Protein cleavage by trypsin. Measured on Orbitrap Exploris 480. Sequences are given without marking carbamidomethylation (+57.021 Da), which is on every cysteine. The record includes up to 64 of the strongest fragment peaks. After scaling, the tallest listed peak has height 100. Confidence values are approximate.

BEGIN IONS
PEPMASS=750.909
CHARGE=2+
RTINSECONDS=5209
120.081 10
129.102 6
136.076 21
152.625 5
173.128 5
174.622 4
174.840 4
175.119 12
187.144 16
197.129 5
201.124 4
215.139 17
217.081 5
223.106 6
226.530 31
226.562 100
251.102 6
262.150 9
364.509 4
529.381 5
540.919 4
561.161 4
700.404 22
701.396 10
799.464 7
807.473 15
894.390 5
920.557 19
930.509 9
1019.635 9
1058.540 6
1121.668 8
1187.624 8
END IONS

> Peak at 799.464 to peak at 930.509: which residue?
The gap comes to 131.045. The residue that fits is methionine (M), residue mass 131.040.

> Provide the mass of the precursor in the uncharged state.
By the relation M = (m/z − 1.00728) × 2, M is 1499.803 Da.

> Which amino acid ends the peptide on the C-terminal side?
Arginine (R).

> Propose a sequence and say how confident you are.
1. TLVEQMVPLLDSR | 99%

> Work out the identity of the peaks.
700.404 y6, 215.139 b2, 187.144 a2, 175.119 y1, 262.150 y2, 930.509 y8, 1187.624 y10, 799.464 y7, 197.129 b2-H2O